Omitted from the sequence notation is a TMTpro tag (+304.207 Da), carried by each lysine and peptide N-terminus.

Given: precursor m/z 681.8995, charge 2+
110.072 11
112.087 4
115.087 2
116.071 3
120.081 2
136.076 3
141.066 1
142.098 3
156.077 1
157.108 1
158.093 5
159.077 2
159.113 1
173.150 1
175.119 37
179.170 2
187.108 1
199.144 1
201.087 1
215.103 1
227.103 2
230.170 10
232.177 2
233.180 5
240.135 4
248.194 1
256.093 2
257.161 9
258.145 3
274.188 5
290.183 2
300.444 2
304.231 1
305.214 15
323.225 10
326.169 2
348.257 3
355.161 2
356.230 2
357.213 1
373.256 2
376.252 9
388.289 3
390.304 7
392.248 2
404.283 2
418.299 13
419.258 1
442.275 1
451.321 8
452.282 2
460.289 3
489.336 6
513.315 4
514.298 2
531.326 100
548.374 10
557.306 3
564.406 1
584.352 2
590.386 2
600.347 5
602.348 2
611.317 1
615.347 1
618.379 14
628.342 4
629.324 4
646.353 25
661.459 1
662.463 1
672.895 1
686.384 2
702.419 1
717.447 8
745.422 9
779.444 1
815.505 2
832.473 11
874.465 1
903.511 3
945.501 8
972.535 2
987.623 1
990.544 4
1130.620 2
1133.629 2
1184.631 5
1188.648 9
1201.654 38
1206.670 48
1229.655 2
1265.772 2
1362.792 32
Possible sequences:
1. IAEVDASVVR: secure, 99%
Formula: C53[13C]7H104N14[15N]2O19 | Precursor mass error: +0.4 ppm | Share of listed intensity explained: 60% | Bond coverage: 9 of 9 | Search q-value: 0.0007 | Protein's organism: Homo sapiens | Measured neutral mass: 1361.784 Da
Labelled peaks: y1 at 175.119, y2 at 274.188, y3 at 373.256, y4 at 460.289, y5 at 531.326, y6 at 646.353, y7 at 745.422, y8 at 874.465, y9 at 945.501, b1 at 418.299, b2 at 489.336, b3 at 618.379, b4 at 717.447, b5 at 832.473, b6 at 903.511, b7 at 990.544, y1-H2O at 157.108, y1-NH3 at 158.093, y2-NH3 at 257.161, y3-NH3 at 356.230, y4-H2O at 442.275, y5-H2O at 513.315, y5-NH3 at 514.298, y6-H2O at 628.342, y6-NH3 at 629.324, b7-H2O at 972.535, a1 at 390.304, a3 at 590.386, prec-H2O++ at 672.895, prec at 1362.792, internal-AS-H2O at 141.066, internal-AS at 159.077, internal-SV-CO at 159.113, internal-SV at 187.108, internal-VV at 199.144, internal-AE at 201.087, internal-VD at 215.103, internal-ASV-H2O at 240.135, internal-ASV at 258.145, internal-ASVV at 357.213, R-NH3 immonium at 112.087, intact tag at 305.214

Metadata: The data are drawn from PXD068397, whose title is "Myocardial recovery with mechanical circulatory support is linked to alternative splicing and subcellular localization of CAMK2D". The sample originates from Homo sapiens. Digested with trypsin. Instrument used: Q Exactive HF-X. Fragments with a clear isotope pattern were recalculated as singly charged ions.